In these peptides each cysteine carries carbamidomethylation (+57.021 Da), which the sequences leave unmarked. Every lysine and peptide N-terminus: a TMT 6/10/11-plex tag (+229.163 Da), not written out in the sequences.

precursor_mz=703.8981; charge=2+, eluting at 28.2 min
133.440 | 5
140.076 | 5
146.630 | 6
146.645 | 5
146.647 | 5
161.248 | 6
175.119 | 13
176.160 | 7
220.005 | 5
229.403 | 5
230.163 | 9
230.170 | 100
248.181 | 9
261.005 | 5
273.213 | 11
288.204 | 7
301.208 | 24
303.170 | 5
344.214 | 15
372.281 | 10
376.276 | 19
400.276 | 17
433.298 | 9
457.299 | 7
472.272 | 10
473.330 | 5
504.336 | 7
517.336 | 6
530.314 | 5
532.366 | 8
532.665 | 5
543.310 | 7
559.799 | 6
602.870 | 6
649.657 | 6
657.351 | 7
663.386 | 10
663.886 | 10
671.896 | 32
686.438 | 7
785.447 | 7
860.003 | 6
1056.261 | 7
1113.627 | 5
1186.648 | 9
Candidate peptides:
* NQANM[+15.9949]VQK 0.90
Theoretical neutral mass: 1405.7753 Da
Mass error: +4.5 ppm
Source protein: Diacylglycerol kinase iota (Dgki, D3YWQ0)
Location: 692-699
Neutral mass: 1405.782 Da
Residues whose order the peaks leave open: M5-V6
Fragment ions:
* 376.276 = y1
* 504.336 = y2
* 344.214 = b1
* 472.272 = b2
* 543.310 = b3
* 657.351 = b4
* 686.438 = y4-CH4SO
* 671.896 = parent-CH4SO^2+
* 230.170 = tag ion

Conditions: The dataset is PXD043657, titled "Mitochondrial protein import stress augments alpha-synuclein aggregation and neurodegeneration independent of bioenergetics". The biological source of the sample is Mus musculus. Mouse model of Parkinson disease expressing A53T alpha-synuclein was compared with the same model carrying a mild mitochondrial protein import clogger (Ant1 mutant). Detergent-insoluble fractions of spinal cord were analysed by TMT proteomics to find co-aggregating mitochondrial proteins. Recorded for this sample: material: spinal cord, Triton X-100 insoluble fraction; extract: 0.5% Triton X-100 insoluble fraction. The proteins had been digested by trypsin. Instrument used: Orbitrap Fusion Lumos.